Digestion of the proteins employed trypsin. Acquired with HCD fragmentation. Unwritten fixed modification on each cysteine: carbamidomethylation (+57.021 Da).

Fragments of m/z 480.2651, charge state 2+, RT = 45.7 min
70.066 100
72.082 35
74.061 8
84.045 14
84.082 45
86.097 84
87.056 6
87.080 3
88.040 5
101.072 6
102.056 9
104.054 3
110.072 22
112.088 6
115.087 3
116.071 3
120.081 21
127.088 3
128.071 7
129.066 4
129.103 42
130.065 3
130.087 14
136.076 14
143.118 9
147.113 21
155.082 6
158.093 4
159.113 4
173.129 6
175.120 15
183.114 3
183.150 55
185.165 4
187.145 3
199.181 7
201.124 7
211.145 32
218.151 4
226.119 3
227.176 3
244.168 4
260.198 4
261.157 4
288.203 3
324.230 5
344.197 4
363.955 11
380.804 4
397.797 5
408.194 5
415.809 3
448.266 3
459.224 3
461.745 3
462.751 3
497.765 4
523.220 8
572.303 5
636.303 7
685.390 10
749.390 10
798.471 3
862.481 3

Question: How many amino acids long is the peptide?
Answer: Length: 8 residues.

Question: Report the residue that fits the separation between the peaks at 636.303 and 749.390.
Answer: Subtraction gives 113.087, which matches the residue mass of leucine or isoleucine (L/I) (113.084).

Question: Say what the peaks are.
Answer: 147.113 is y1 | 261.157 is y2 | 408.194 is y3 | 523.220 is y4 | 636.303 is y5 | 749.390 is y6 | 862.481 is y7 | 211.145 is b2 | 324.230 is b3 | 129.103 is y1-H2O | 130.087 is y1-NH3 | 344.197 is y3-CH4SO | 459.224 is y4-CH4SO | 572.303 is y5-CH4SO | 685.390 is y6-CH4SO | 798.471 is y7-CH4SO | 183.150 is a2 | 448.266 is parent-CH4SO++ | 199.181 is internal-LL-CO | 227.176 is internal-LL | 70.066 is immonium P | 84.082 is immonium K-NH3 | 86.097 is immonium L/I | 87.056 is immonium N | 88.040 is immonium D | 104.054 is immonium M

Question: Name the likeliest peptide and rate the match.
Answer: PLLIDM[Oxidation]NK, probability 99%

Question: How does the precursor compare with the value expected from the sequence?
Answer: The error is -0.1 ppm, given a calculated m/z of 480.2652.

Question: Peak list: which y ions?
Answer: y1, y2, y3, y4, y5, y6 and y7.

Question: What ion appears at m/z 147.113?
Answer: The identity of the m/z 147.113 peak is y1: the last residue (K), charge 1+.